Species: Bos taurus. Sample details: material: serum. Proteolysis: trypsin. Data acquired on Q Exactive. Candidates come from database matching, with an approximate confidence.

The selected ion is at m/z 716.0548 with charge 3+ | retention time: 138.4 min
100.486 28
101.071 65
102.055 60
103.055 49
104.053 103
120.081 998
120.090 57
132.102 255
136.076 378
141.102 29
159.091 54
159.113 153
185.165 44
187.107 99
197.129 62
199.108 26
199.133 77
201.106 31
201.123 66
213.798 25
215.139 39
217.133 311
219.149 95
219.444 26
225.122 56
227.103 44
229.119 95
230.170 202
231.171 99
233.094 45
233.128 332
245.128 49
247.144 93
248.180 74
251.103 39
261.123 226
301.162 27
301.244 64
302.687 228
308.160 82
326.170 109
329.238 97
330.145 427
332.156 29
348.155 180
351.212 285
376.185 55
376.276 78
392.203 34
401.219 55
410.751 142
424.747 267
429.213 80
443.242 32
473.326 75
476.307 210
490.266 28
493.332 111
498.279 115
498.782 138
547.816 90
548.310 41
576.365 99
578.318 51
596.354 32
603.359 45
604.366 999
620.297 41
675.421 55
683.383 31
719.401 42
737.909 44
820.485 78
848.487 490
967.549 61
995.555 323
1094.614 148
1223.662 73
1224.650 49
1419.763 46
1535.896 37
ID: (tmt)-VFQPFFVELTMPYSVI (99%)
Mods: a TMT 6/10/11-plex tag on the N-terminus
Precursor mass error: +0.1 ppm
Matched intensity: 69%
Cleavages seen: 10 of 15
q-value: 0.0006
Protein match: Alpha-2-macroglobulin (A2M, Q7SIH1)
Residues: 790-805
Neutral mass: 2145.143 Da
Cleavage: one end was not made by the enzyme
Residues the ladder does not order: P4-F5, L9-M11, P12-S14
Peak labels:
132.102 → y(1)
231.171 → y(2)
578.318 → y(5)
329.238 → b(1)
476.307 → b(2)
604.366 → b(3)
848.487 → b(5)
995.555 → b(6)
1094.614 → b(7)
1223.662 → b(8)
301.244 → a(1)
576.365 → a(3)
159.113 → int SV-CO
187.107 → int SV
197.129 → int LT-H2O
201.123 → int VE-CO
215.139 → int LT
217.133 → int PF-CO
219.149 → int FV-CO
229.119 → int VE
233.094 → int TM
233.128 → int PY-CO
245.128 → int PF
247.144 → int FV
251.103 → int YS
261.123 → int PY
330.145 → int PYS-H2O
348.155 → int PYS
376.185 → int FVE
101.071 → immonium Q
102.055 → immonium E
104.053 → immonium M
120.081 → immonium F
136.076 → immonium Y
230.170 → whole tag